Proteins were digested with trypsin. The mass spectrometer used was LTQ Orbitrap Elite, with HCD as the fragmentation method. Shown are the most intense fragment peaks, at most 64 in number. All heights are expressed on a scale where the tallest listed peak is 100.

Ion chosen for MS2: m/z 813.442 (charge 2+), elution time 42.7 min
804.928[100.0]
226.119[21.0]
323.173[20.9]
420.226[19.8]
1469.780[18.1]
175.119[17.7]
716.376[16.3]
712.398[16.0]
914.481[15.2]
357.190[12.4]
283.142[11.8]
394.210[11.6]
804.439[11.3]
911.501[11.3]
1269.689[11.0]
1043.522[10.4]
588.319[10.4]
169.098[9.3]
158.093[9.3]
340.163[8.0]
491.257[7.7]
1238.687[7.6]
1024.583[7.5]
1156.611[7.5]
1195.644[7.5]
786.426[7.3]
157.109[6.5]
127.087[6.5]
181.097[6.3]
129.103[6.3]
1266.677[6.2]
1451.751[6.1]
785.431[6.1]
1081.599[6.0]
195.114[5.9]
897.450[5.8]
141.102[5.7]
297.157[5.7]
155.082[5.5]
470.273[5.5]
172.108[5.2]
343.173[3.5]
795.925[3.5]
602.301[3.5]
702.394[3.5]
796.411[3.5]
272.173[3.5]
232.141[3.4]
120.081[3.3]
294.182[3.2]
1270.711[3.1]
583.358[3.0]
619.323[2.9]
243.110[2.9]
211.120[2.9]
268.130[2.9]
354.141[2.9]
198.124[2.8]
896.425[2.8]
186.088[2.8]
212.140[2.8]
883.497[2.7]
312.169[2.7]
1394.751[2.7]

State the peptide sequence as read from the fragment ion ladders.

The 2+ precursor at m/z 813.442 corresponds to a neutral mass of 1624.869 Da.

y ions: C-terminus first, starting mass water plus a proton (19.018):
y1 175.119: +156.101 = R
y2 232.141: +57.022 = G
y? 602.301: +370.160 = a stretch that the mass alone does not identify
y? 786.426: +184.125 = tentatively A + L/I, order unknown
y? 914.481: +128.055 = Q
y? 1043.522: +129.041 = E
y? 1156.611: +113.089 = L/I
y? 1269.689: +113.078 = L/I
y? 1469.780: +200.091 = tentatively A + E, order unknown
From the last y ion to the whole peptide (MH+): 156.10 = R

b series from the N-terminal end, starting value H+ (1.007):
b? 357.190: +356.183 = a stretch that the mass alone does not identify
b? 470.273: +113.083 = L/I
b? 583.358: +113.085 = L/I
b? 712.398: +129.040 = E
b? 911.501: +199.103 = tentatively A + Q, order unknown
b? 1024.583: +113.082 = L/I
b? 1081.599: +57.016 = G
b? 1195.644: +114.045 = N
b? 1266.677: +71.033 = A
b? 1394.751: +128.074 = Q
Spacing between the final b ion and MH+ minus water: 213.12 = tentatively G + R, or N + V, order unknown

b 911.501 plus y 786.426 differs from the neutral mass plus two protons by 71.04 = A

So far the sequence reads R(200.091 Da)LLEQALGNAQGR, with masses in place of the unread parts. Each L may be isoleucine.

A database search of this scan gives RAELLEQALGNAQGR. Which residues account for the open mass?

200.091: AE, 200.080 by calculation
Peptide mass: 1624.865 Da (calculated).

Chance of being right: 99%
Assignments: y1-H2O 157.109, y1-NH3 158.093, y1 175.119, int(NA) 186.088, b2-NH3 211.120, y2 232.141, int(GNA) 243.110, b3-NH3 340.163, y3-NH3 343.173, b3 357.190, b4 470.273, b5 583.358, y6 602.301, b6 712.398, y8 786.426, precursor-H2O 2+ 804.439, precursor-NH3 2+ 804.928, a8 883.497, y9-NH3 897.450, b8 911.501, y9 914.481, b9 1024.583, y10 1043.522, b10 1081.599, y11 1156.611, b11 1195.644, a12 1238.687, b12 1266.677, y12 1269.689, b13 1394.751, b14 1451.751, y14 1469.780